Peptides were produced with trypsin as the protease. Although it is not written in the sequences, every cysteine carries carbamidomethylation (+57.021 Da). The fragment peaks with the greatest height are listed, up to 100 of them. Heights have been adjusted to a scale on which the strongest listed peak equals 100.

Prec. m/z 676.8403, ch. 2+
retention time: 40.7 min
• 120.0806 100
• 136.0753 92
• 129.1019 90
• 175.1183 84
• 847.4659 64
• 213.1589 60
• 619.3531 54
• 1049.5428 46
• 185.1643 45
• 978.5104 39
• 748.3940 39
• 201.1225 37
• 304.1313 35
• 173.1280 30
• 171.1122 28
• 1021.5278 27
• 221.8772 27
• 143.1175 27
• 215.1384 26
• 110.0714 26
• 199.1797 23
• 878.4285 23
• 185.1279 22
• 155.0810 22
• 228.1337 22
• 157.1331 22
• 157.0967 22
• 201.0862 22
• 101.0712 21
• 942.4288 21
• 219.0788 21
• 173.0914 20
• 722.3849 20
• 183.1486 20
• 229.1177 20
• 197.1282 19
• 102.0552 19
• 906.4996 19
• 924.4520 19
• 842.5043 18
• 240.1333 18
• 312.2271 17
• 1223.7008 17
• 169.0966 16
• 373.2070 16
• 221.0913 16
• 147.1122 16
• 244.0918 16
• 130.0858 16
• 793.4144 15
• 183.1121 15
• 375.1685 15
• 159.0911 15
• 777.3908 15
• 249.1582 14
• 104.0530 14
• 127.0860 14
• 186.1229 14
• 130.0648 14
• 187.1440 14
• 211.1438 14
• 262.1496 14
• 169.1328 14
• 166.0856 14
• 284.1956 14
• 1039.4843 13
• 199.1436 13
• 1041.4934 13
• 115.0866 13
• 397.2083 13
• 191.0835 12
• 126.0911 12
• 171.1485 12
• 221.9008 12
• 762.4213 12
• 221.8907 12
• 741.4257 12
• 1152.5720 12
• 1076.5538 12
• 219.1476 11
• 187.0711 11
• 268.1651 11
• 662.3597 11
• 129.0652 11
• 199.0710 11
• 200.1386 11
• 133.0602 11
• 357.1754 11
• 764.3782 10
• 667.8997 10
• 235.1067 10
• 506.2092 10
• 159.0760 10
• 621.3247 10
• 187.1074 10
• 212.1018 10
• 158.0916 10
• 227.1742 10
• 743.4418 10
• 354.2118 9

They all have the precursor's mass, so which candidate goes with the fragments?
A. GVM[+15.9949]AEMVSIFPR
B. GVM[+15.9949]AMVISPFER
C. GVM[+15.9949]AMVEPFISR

C - GVM[+15.9949]AMVEPFISR. Matched b and y ions stand at 7 for A, 9 for B and 11 for C.

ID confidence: very strong
Peak assignments:
- 120.0806: F immonium
- 129.1019: a2
- 175.1183: y1
- 847.4659: y7
- 619.3531: y5
- 1049.5428: y9
- 978.5104: y8
- 748.3940: y6
- 304.1313: b3
- 157.0967: b2
- 102.0552: E immonium
- 240.1333: b3-CH4SO
- 375.1685: b4
- 104.0530: M immonium
- 262.1496: y2
- 506.2092: b5
- 158.0916: y1-NH3